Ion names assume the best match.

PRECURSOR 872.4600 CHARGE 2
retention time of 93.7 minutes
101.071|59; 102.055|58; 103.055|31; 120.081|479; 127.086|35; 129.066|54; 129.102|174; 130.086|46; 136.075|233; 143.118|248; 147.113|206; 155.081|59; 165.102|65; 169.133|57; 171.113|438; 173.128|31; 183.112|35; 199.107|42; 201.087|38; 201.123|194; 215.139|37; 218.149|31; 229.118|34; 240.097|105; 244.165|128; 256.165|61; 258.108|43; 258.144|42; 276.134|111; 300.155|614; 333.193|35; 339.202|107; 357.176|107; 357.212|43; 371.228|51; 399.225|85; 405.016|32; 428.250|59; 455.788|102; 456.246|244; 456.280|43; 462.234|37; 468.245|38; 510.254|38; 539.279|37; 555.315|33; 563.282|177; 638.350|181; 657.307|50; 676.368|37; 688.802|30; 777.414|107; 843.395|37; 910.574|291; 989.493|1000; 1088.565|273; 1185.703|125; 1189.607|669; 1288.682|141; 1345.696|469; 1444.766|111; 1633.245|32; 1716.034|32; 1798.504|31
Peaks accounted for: {"102.055": "E immonium", "129.102": "y1-H2O", "130.086": "y1-NH3", "143.118": "a2", "147.113": "y1", "171.113": "b2", "173.128": "internal VT-CO", "183.112": "internal VT-H2O", "201.087": "internal AE", "201.123": "internal VT", "215.139": "internal TI", "229.118": "internal EV", "256.165": "internal VGV", "258.144": "internal GVT", "300.155": "b3", "333.193": "y2", "357.176": "internal AEVG", "357.212": "internal VGVT", "371.228": "a4", "399.225": "b4", "428.250": "a5", "456.246": "b5", "462.234": "y3", "555.315": "b6", "563.282": "y4", "638.350": "b7-H2O", "657.307": "internal PDTITE", "676.368": "y5", "777.414": "y6", "989.493": "y8", "1088.565": "y9", "1189.607": "y10", "1288.682": "y11", "1345.696": "y12", "1444.766": "y13"}
Plausible peptides:
  VAEVGVTVPDTITEWK, probability 0.99
Formula: C79H126N18O26
Matched intensity: 71%
Cleavages seen: 13 of 15
Precursor neutral mass: 1742.905 Da

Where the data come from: Sample from Homo sapiens. Experimental condition: extract: depleted plasma, basic reversed-phase peptide fraction; fraction: 8. MS/MS fragmentation: HCD.